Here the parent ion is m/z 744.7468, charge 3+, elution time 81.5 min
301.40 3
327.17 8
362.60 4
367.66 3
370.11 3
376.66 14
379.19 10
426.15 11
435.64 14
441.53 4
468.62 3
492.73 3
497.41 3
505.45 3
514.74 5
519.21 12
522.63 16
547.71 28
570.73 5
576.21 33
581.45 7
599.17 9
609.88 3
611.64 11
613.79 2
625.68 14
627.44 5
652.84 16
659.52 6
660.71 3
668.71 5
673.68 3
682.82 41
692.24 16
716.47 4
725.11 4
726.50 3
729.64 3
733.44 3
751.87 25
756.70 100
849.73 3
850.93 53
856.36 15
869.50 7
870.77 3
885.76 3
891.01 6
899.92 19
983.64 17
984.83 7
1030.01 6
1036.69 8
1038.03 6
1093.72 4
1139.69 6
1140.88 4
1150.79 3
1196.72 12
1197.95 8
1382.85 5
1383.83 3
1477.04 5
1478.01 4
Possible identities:
#1 [TMT6plex]-HTIAVVWGGVNIPHSPYR (confident)
Modifications: a TMT 6/10/11-plex tag on the N-terminus; Chemical formula: C101[13C]4H159N28[15N]O25; Theoretical neutral mass: 2231.2166 Da; Mass error: +0.9 ppm; Matched intensity: 80%; Bonds covered: 15 of 17; Protein: Filamin-B (FLNB, O75369); Location: 716-733; Neutral mass: 2231.219 Da; Order not shown by the fragments: I3-A4, P16-Y17
Matched peaks:
435.64	y3
522.63	y4
659.52	y5
756.70	y6
983.64	y8
492.73	y8++
570.73	y10++
1196.72	y11
599.17	y11++
1382.85	y12
692.24	y12++
367.66	b1
468.62	b2
652.84	b4
327.17	b4++
751.87	b5
376.66	b5++
850.93	b6
426.15	b6++
1036.69	b7
519.21	b7++
547.71	b8++
1150.79	b9
576.21	b9++
625.68	b10++
682.82	b11++
1477.04	b12
856.36	b14++
899.92	b15++
1030.01	b17++
660.71	y5 M+1
984.83	y8 M+1
1383.83	y12 M+1
1478.01	b12 M+1

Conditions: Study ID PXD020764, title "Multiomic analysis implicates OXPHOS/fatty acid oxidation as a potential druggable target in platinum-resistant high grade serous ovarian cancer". This sample is of Homo sapiens origin. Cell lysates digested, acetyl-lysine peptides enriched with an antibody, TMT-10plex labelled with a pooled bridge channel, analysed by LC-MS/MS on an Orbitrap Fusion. Recorded for this sample: material: cells; health: high grade serous ovarian cancer; extract: acetyl-lysine peptide enrichment (acetylome); multiplexed conditions: cell line pairs (platinum-sensitive and resistant), carboplatin 8 h, 24 h or vehicle, plus bridge channel. Proteins were proteolysed with trypsin. Data were collected with CID fragmentation on Orbitrap Fusion. Low-resolution MS/MS; allow 0.5 m/z on fragment masses.